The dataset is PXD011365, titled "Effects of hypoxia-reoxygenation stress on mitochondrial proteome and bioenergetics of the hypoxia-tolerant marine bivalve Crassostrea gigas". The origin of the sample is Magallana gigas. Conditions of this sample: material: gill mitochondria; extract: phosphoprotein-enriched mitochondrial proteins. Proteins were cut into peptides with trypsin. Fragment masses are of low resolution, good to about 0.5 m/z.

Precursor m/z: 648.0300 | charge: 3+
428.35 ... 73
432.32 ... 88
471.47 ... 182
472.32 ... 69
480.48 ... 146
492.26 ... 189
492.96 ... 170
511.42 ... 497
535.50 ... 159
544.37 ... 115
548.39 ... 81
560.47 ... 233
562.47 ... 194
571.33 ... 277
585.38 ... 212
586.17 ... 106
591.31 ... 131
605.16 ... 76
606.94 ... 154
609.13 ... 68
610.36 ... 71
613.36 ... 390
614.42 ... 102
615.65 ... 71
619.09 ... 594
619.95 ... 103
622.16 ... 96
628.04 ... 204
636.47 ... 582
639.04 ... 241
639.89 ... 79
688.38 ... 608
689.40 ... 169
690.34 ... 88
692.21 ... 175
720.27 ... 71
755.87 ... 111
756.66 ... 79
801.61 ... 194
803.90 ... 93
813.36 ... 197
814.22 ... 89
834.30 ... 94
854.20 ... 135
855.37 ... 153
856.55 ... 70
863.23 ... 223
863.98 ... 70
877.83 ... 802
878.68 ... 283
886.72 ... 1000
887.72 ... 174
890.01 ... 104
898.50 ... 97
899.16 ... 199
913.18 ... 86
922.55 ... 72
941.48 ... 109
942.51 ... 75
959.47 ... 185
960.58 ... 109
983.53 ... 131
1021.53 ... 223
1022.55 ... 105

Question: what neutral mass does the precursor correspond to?
1941.068 Da; that is (m/z − 1.00728) times 3.

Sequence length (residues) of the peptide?
Residue count: 19.

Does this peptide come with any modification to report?
No modifications to list.

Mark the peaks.
m/z 886.72: y17++
m/z 688.38: y6
m/z 619.09: b13-H2O++
m/z 560.47: y5
m/z 863.23: b17++
m/z 628.04: b13++
m/z 813.36: y16++ or b16++
m/z 801.61: y7
m/z 959.47: y9
m/z 692.21: b14++
m/z 689.40: y6 13C
m/z 480.48: y9++
m/z 983.53: b10
m/z 544.37: y10++
m/z 960.58: y9 13C
m/z 898.50: b18++
m/z 432.32: y4
m/z 428.35: b9++

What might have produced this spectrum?
VAFGKPLAAQGTIQQDVAK
Posterior probability: 99%